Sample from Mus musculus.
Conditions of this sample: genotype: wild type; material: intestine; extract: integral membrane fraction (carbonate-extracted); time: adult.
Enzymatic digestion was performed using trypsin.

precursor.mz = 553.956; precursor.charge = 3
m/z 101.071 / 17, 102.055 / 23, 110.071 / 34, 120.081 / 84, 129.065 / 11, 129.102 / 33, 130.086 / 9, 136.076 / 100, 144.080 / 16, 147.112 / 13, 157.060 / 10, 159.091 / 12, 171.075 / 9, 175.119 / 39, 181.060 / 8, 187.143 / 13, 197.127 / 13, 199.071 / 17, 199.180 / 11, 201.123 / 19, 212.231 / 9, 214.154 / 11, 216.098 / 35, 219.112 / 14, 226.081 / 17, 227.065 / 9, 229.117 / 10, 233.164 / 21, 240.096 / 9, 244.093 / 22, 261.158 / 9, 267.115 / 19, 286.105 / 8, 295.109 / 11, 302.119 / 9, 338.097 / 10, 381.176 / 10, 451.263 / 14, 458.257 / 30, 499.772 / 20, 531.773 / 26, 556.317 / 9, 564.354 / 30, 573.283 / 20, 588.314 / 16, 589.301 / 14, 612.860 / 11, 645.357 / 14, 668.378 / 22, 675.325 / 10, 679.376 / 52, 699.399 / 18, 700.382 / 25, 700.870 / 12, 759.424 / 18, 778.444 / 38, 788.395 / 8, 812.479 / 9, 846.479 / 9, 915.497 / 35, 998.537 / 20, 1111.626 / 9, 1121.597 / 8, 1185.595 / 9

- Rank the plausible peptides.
  NEQLLM(+15.99)HVDLLYR [firm, 99%]

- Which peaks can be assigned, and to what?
  175.119: y1 +R | 451.263: y3 +LY | 564.354: y4 +L | 679.376: y5 +D | 778.444: y6 +V | 915.497: y7 +H | 458.257: y7 2+ | 531.773: y8 2+ +M(+15.99) | 588.314: y9 2+ +L | 244.093: b2 +NE | 998.537: y8-CH4SO | 499.772: y8-CH4SO 2+ | 1111.626: y9-CH4SO | 556.317: y9-CH4SO 2+ | 226.081: b2-H2O | 227.065: b2-NH3 | 216.098: a2 | 201.123: internal DL-CO | 229.117: internal DL | 101.071: Q immonium | 102.055: E immonium | 110.071: H immonium | 136.076: Y immonium

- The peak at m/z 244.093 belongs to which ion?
  Assignment for m/z 244.093: b2, i.e. the first 2 residues (NE), charge 1+.

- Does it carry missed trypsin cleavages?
  No.